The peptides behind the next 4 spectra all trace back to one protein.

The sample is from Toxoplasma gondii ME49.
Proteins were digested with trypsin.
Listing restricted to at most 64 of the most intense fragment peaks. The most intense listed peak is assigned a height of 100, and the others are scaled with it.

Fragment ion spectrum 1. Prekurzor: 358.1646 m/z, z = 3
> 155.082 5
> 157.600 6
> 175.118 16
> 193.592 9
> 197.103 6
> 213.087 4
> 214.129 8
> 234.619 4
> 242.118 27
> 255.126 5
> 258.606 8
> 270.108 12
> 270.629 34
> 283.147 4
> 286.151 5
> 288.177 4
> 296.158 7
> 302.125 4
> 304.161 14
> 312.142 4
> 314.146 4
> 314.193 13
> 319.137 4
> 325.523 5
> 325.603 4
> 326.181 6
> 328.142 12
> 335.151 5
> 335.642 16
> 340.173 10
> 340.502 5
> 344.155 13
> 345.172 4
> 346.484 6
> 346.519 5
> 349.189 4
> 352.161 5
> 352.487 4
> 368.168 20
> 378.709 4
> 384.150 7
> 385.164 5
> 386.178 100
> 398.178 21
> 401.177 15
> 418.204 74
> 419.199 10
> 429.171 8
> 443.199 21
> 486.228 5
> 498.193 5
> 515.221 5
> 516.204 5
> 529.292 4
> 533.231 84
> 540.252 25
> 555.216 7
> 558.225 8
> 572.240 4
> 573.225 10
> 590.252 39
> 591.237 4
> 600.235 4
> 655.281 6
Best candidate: GRGDPGDNER (99%)
Matched peaks: 155.082 [PG internal], 175.118 [y1], 193.592 [b4(2+)], 197.103 [b2-17], 213.087 [DP internal], 214.129 [b2], 242.118 [b5(2+)], 258.606 [y4-17(2+)], 270.108 [GDP internal], 270.629 [b6(2+)], 286.151 [y2-18], 304.161 [y2], 319.137 [b7-18(2+)], 328.142 [b7(2+)], 335.151 [y6-18(2+)], 335.642 [y6-17(2+)], 344.155 [y6(2+)], 352.161 [prec-18(3+)], 352.487 [prec-17(3+)], 368.168 [b4-18], 384.150 [PGDN internal], 385.164 [b8(2+)], 386.178 [b4], 401.177 [y3-17], 418.204 [y3], 515.221 [y4-18], 516.204 [y4-17], 533.231 [y4], 540.252 [b6], 572.240 [y5-18], 573.225 [y5-17], 590.252 [y5], 655.281 [b7]

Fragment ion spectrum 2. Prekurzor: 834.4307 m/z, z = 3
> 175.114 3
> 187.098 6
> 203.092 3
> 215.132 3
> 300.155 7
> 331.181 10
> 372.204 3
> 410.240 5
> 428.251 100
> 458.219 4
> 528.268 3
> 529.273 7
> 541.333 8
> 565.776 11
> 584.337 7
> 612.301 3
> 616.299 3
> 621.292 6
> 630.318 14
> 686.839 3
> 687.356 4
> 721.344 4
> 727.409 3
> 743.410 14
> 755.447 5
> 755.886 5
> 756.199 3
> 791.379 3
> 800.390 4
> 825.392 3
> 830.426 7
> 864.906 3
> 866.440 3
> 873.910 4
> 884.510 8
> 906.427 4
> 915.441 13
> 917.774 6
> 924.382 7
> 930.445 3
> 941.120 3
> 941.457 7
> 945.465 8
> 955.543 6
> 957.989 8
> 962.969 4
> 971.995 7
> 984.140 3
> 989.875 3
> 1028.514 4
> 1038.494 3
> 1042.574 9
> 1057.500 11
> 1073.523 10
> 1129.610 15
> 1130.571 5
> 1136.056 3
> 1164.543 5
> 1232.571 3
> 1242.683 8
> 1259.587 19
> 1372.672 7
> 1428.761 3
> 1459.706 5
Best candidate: RTEAATLSDQGELSSAETLLPPSK (99%)
Matched peaks: 300.155 [GEL internal], 372.204 [b7(2+)], 410.240 [y4-18], 428.251 [y4], 529.273 [b5], 541.333 [y5], 565.776 [b11(2+)], 621.292 [b12-18(2+)], 630.318 [b6], 686.839 [b13(2+)], 721.344 [b14-18(2+)], 743.410 [b7], 800.390 [b16-18(2+)], 864.906 [b17-18(2+)], 873.910 [b17(2+)], 884.510 [y8], 945.465 [b9], 955.543 [y9], 1028.514 [b20-18(2+)], 1042.574 [y10], 1073.523 [b10], 1129.610 [y11], 1242.683 [y12], 1259.587 [b12], 1372.672 [b13], 1428.761 [y14], 1459.706 [b14]

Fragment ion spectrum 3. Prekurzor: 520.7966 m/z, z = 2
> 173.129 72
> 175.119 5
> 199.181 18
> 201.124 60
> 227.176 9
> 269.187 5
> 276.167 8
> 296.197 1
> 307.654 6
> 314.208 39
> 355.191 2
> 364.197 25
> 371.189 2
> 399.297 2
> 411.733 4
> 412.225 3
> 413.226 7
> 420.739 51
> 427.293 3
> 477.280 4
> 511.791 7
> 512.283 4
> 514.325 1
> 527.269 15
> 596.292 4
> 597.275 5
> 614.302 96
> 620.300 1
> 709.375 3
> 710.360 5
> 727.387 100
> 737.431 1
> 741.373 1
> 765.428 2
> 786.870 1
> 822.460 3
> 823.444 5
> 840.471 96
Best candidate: SIIISNHTR (99%)
Matched peaks: 173.129 [a2], 175.119 [y1], 199.181 [II-28 internal], 201.124 [b2], 227.176 [II internal], 276.167 [y2], 296.197 [b3-18], 307.654 [y5(2+)], 314.208 [b3], 355.191 [y6-18(2+)], 364.197 [y6(2+)], 399.297 [a4], 411.733 [y7-18(2+)], 412.225 [y7-17(2+)], 413.226 [y3], 420.739 [y7(2+)], 427.293 [b4], 477.280 [y8(2+)], 511.791 [prec-18(2+)], 512.283 [prec-17(2+)], 514.325 [b5], 527.269 [y4], 596.292 [y5-18], 597.275 [y5-17], 614.302 [y5], 709.375 [y6-18], 710.360 [y6-17], 727.387 [y6], 737.431 [a7], 765.428 [b7], 822.460 [y7-18], 823.444 [y7-17], 840.471 [y7]

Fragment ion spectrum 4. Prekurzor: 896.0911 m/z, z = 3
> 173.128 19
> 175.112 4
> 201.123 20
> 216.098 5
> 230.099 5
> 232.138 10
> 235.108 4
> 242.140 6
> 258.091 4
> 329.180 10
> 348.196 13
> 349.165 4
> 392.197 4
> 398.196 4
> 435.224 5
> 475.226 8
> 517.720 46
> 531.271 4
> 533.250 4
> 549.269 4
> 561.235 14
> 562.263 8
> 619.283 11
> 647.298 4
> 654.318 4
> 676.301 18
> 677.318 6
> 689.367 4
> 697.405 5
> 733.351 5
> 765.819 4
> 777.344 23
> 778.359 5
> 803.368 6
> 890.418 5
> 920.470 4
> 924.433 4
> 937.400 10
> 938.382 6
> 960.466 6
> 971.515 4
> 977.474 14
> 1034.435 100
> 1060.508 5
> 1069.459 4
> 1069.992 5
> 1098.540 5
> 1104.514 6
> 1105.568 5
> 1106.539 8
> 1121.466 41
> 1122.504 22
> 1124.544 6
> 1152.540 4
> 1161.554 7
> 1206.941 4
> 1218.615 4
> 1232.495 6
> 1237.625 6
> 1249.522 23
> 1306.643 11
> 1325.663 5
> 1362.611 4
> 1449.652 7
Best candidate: SLFSGGPSPFFLSLQSPC(cam)TGGSGGEGR (99%)
Matched peaks: 173.128 [a2], 201.123 [b2], 216.098 [QS internal], 232.138 [y2], 235.108 [FS internal], 258.091 [PC(cam) internal], 329.180 [SLQ internal], 348.196 [b3], 392.197 [PFF internal], 435.224 [b4], 475.226 [y5], 517.720 [y11(2+)], 549.269 [b6], 561.235 [y12(2+)], 562.263 [y6], 619.283 [y7], 676.301 [y8], 689.367 [PSPFFL internal], 733.351 [b8], 777.344 [y9], 890.418 [prec-17(3+)], 977.474 [b10], 1034.435 [y11], 1060.508 [y21-18(2+)], 1106.539 [b11-18], 1121.466 [y12], 1124.544 [b11], 1232.495 [y13-17], 1237.625 [b12], 1249.522 [y13], 1306.643 [b13-18], 1362.611 [y14], 1449.652 [y15]

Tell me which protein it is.
AP2 domain transcription factor AP2XI-2 (AP2XI2, A0A125YJB8).